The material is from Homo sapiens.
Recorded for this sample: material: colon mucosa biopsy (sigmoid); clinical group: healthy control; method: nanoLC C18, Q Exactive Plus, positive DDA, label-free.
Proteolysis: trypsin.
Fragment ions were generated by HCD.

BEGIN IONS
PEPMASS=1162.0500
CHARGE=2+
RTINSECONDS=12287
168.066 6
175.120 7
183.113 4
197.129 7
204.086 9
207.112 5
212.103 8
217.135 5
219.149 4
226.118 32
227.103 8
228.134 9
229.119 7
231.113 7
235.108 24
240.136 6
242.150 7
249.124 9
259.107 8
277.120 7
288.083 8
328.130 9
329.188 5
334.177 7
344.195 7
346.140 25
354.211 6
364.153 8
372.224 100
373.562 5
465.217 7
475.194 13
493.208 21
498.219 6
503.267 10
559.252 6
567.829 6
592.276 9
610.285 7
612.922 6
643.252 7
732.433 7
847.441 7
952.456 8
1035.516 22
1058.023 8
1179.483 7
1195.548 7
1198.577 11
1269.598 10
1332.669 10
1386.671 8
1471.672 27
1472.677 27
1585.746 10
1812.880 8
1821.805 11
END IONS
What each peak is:
- y3 +PQK, 372.224
- y4 +M, 503.267
- y8, 847.441
- y10 +ST, 1035.516
- y11 +Y, 1198.577
- y12 +A, 1269.598
- y14 +SD, 1471.672
- b2 +EF, 277.120
- b3 +S, 364.153
- b5 +FV, 610.285
- y3-H2O, 354.211
- b2-H2O, 259.107
- b3-H2O, 346.140
- b4-H2O, 493.208
- b5-H2O, 592.276
- a2, 249.124
- int. FS-CO, 207.112
- int. PQ, 226.118
- int. VQ, 228.134
- int. FS, 235.108
- int. QL, 242.150
- int. SFV, 334.177
- y14+i, 1472.677
Best hit: EFSFVQLSDAYSTGSSLMPQK at M+1 0.70 / EFSFVQ(+0.98)LSDAYSTGSSLMPQK 0.20
Either deamidation, or the instrument picked a heavier isotope.
Protein match: Argininosuccinate lyase (ASL, P04424) | Residues: 267-287 | Organism: Homo sapiens